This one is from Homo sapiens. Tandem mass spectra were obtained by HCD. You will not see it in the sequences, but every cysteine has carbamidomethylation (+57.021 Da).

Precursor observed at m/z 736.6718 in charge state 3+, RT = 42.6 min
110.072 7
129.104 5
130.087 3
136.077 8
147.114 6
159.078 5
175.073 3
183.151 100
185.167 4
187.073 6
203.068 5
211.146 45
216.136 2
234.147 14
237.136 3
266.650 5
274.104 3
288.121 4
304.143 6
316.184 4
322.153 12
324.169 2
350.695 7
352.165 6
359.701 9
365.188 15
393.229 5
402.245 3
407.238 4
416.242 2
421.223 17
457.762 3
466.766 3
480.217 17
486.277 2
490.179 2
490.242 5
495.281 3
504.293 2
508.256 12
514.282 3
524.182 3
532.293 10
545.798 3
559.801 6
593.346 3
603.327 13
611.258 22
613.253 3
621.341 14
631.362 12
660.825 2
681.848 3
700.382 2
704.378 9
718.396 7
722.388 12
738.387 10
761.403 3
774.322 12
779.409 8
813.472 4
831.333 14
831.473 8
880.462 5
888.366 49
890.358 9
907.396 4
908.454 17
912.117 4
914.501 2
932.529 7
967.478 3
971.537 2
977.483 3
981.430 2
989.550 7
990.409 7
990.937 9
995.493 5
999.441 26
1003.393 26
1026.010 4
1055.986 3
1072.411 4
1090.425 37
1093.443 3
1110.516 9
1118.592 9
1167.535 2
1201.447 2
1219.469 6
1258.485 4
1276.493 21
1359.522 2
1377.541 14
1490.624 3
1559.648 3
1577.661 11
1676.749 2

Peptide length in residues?
A total of 21 residues.

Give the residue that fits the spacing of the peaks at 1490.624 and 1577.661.
The two peaks differ by 87.037; this matches serine (S), residue mass 87.032.

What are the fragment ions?
147.11 is y1 +K | 234.15 is y2 +S | 365.19 is y3 +M | 480.22 is y4 +D | 611.26 is y5 +M | 774.32 is y6 +Y | 888.37 is y8 +GG | 1003.39 is y9 +D | 1090.43 is y10 +S | 1219.47 is y11 +E | 1276.49 is y12 +G | 1377.54 is y13 +T | 1490.62 is y14 +L | 1577.66 is y15 +S | 907.40 is y17^2 +HV | 999.44 is y19^2 +PS | 1055.99 is y20^2 +L | 211.15 is b2 +PL | 532.29 is b5 +PSH | 266.65 is b5^2 | 631.36 is b6 +V | 316.18 is b6^2 | 718.40 is b7 +S | 359.70 is b7^2 | 831.47 is b8 +L | 416.24 is b8^2 | 932.53 is b9 +T | 466.77 is b9^2 | 989.55 is b10 +G | 495.28 is b10^2 | 1118.59 is b11 +E | 559.80 is b11^2 | 660.83 is b13^2 +SD | 129.10 is y1-H2O | 130.09 is y1-NH3 | 216.14 is y2-H2O | 1072.41 is y10-H2O | 1258.49 is y12-H2O | 1359.52 is y13-H2O | 1559.65 is y15-H2O | 990.94 is y19-NH3^2 | 514.28 is b5-H2O | 700.38 is b7-H2O | 350.70 is b7-H2O^2 | 813.47 is b8-H2O | 407.24 is b8-H2O^2 | 457.76 is b9-H2O^2 | 971.54 is b10-H2O | 486.28 is b10-H2O^2 | 183.15 is a2 | 504.29 is a5 | 159.08 is internal-TG | 175.07 is internal-SD-CO | 187.07 is internal-GE | 203.07 is internal-SD | 237.14 is internal-HV | 274.10 is internal-GES | 288.12 is internal-TGE | 304.14 is internal-PSH-H2O | 322.15 is internal-PSH | 324.17 is internal-SHV | 421.22 is internal-PSHV | 508.26 is internal-PSHVS | 621.34 is internal-PSHVSL | 110.07 is imm. H | 136.08 is imm. Y

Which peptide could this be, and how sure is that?
PLPSHVSLTGESDGGYMDMSK, 0.99

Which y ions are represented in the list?
y1, y2, y3, y4, y5, y6, y8, y9, y10, y11, y12, y13, y14, y15, y17, y19 and y20.